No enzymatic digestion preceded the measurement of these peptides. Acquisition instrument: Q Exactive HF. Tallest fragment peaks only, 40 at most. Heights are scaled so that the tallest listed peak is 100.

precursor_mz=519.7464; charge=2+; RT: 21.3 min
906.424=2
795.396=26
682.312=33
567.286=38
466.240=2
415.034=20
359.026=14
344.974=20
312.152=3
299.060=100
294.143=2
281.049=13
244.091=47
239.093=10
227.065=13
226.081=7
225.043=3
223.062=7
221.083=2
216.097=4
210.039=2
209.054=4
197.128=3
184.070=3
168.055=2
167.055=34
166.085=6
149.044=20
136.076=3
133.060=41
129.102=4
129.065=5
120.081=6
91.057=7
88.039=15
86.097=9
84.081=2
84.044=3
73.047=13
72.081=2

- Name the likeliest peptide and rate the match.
  DQIDTRSGF
Certainty: almost certain

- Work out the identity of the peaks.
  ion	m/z
immonium Q-17	84.044
immonium L/I	86.097
a1	88.039
immonium F	120.081
y1	166.085
a2	216.097
b2-18	226.081
b2-17	227.065
b2	244.091
y4	466.240
y5	567.286
y6	682.312
y7	795.396
y8-17	906.424

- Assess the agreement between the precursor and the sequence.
  Taking 519.7462 as the calculated m/z, the error equals +0.4 ppm.

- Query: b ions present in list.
  b2.

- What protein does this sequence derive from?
  Cubilin (CUBN, O60494), residues 1146 to 1154.

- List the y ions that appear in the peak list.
  y1, y4, y5, y6 and y7.